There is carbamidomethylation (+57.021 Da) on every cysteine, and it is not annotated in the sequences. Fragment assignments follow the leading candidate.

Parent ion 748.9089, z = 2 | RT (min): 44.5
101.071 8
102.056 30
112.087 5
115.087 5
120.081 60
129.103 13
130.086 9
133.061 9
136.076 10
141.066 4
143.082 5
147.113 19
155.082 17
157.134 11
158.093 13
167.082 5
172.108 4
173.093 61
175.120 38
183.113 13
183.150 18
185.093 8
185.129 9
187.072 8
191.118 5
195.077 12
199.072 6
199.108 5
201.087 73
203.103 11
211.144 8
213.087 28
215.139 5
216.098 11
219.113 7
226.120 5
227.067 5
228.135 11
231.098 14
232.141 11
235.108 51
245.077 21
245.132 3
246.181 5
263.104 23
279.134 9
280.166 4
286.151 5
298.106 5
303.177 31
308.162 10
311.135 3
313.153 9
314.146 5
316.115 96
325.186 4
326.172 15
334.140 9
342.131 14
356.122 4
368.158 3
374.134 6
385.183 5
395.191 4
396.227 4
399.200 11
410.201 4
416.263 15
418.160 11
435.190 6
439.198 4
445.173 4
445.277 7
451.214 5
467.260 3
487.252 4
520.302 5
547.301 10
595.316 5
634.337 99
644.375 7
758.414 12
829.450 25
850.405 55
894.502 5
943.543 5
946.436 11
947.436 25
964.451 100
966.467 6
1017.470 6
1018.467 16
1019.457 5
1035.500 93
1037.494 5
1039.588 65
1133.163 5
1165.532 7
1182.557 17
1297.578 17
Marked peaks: y1+ at 147.113, y2+ at 246.181, y4+ at 445.277, y6+ at 644.375, y7+ at 758.414, y8+ at 829.450, y10+ at 1039.588, y10++ at 520.302, b2+ at 231.098, y1-H2O+ at 129.103, y1-NH3+ at 130.086, b2-H2O+ at 213.087, b3-H2O+ at 326.172, b10-NH3+ at 1035.500, a1+ at 102.056, a2+ at 203.103, NAQ internal at 314.146, LNP internal at 325.186, ANAQ internal at 385.183, NPLA internal at 396.227, AQAQ internal at 399.200, PLANA internal at 467.260, PLANAQ internal at 595.316, immonium Q at 101.071
Proposed sequence: ETLNPLANAQAQVK (prob. 99%)
Modifications: none; Formula: C64H109N19O22; Precursor error: +2.5 ppm; Share of listed intensity explained: 25%; Bond coverage: 8 of 13; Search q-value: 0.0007; Precursor neutral mass: 1495.803 Da; Order not fixed by the main ion series: E1-T2, L3-N4, P5-L6, A9-Q10, A11-Q12
Likely co-fragmented peptide: AEDFANTDSMIAGR, 2+, precursor 749.34. Ions: y1+ at 175.120, b2+ at 201.087, y2+ at 232.141, y3+ at 303.177, b3+ at 316.115, y4+ at 416.263, y5+ at 547.301, y6+ at 634.337, y8+ at 850.405, y9+ at 964.451, y11+ at 1182.557, y12+ at 1297.578

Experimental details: Digestion was done with trypsin. Measured on Q Exactive.